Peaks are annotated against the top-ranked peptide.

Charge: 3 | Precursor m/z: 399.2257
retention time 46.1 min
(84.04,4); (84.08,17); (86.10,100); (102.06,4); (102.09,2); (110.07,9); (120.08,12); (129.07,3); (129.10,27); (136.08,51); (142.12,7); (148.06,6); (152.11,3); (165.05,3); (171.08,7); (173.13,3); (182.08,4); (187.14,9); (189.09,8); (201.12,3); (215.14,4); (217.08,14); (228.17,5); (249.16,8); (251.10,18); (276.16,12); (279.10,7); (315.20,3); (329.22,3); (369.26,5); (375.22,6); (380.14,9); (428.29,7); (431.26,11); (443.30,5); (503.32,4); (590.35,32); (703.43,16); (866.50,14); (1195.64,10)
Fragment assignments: 84.08 = immonium K-NH3, 86.10 = immonium L/I, 102.06 = immonium E, 136.08 = immonium Y, 148.06 = y1+, 173.13 = int(IS-CO), 187.14 = a2+, 189.09 = int(TD-CO), 201.12 = int(IS), 215.14 = b2+, 217.08 = int(TD), 228.17 = int(KV), 251.10 = int(DY-CO), 276.16 = y2+, 279.10 = int(DY), 315.20 = int(SKV), 329.22 = int(ISK), 375.22 = y3+, 380.14 = int(TDY), 428.29 = int(ISKV), 443.30 = int(SKVK), 503.32 = y4+, 590.35 = y5+, 703.43 = y6+, 866.50 = y7+
Assignment: LTDYISKVKE 0.99
Modifications: none | Error: +4.7 ppm | Bonds covered: 8 of 9 | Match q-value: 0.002 | Source protein: PRA1 family protein 3 (ARL6IP5, O75915) | Location: 179-188 | Organism: Homo sapiens | Neutral mass: 1194.655 Da

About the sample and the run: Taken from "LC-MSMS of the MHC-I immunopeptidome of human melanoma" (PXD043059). Organism(s): Homo sapiens. Sample details: extract: MHC class I immunoprecipitated peptides. The workflow contained no protease digestion step. Spectra from orbitrap.